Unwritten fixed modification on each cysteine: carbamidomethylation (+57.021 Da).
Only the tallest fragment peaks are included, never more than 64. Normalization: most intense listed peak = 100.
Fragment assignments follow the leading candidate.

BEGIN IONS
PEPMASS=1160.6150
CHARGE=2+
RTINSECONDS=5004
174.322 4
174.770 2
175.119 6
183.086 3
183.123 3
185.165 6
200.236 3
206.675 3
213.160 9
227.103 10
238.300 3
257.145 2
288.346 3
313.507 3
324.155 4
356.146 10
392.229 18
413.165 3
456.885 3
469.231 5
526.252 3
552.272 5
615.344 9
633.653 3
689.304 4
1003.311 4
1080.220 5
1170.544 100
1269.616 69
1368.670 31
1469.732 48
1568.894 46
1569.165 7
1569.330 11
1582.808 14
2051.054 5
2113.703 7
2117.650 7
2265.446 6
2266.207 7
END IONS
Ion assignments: {"y1 +R": 175.119, "y9": 1170.544, "y10 +V": 1269.616, "y12 +TV": 1469.732, "y13 +L": 1582.808, "b2 +IV": 213.160, "a2": 185.165, "int(PE)": 227.103, "int(PEE)": 356.146, "int(GPEE)": 413.165, "int(PEEL)": 469.231}
Peptide call: IVLGPEELTVVPTMMYCVIR (90%)
Modified residues: only the fixed ones; Molecular formula: C104H174N24O29S3; Monoisotopic mass: 2319.2041 Da; Precursor error: +4.9 ppm; Explained intensity: 57%; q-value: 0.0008; Neutral mass: 2319.215 Da; Residues the ladder does not order: I1-V2, L3-E7, T9-V10, P12-I19

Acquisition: Species: Schistosoma mansoni. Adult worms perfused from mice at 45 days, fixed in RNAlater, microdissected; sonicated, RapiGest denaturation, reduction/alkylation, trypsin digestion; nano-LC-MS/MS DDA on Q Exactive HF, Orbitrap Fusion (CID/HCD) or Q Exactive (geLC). Sample details: material: esophageal fragment; time: adult, 45 days after mouse infection. Peptides were generated by digestion with trypsin.